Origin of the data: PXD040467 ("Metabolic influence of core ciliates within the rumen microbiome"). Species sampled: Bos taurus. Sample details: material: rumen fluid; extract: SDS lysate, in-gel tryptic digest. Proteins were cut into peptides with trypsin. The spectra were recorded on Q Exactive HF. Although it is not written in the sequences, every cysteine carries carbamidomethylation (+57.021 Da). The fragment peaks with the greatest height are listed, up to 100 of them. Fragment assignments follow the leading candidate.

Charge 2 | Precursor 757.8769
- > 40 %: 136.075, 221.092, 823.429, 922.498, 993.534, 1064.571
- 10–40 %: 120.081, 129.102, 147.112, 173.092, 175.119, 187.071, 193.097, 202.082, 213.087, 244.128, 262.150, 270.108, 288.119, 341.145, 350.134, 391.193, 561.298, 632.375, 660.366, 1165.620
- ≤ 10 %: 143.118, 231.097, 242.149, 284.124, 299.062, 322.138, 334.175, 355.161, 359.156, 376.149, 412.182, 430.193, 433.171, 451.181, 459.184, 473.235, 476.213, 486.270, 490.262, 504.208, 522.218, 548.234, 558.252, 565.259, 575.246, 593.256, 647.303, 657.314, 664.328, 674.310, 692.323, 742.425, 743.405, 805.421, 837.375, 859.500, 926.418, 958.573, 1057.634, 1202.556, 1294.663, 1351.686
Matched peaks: y1 175.119 | y2 262.150 | y3 391.193 | y4 490.262 | y5 561.298 | y6 660.366 | y7 823.429 | y8 922.498 | y9 993.534 | y10 1064.571 | y11 1165.620 | y12 1294.663 | y13 1351.686 | b2 221.092 | b3 350.134 | b4 451.181 | b5 522.218 | b6 593.256 | b7 692.323 | y4-NH3 473.235 | y7-H2O 805.421 | b4-H2O 433.171 | b5-H2O 504.208 | b6-H2O 575.246 | b7-H2O 674.310 | b8-H2O 837.375 | a2 193.097 | a3 322.138 | a6 565.259 | a7 664.328 | TA internal 173.092 | GE internal 187.071 | ET-H2O internal 213.087 | ET internal 231.097 | AAV internal 242.149 | TAA internal 244.128 | GET-H2O internal 270.108 | GET internal 288.119 | AVY internal 334.175 | GETA internal 359.156 | imm. Y 136.075
Call: YGETAAVYVAVESR
Estimated probability: 99%
Could also be: nothing close
PTMs: none
Chemical formula: C67H103N17O23
Theoretical neutral mass: 1513.7413 Da
Explained intensity: 79%
Backbone bonds with an ion: 13 of 13
From protein: Polymeric immunoglobulin receptor (PIGR, P81265)
Residues: 551-564
Neutral mass: 1513.739 Da
Residues whose order the peaks leave open: none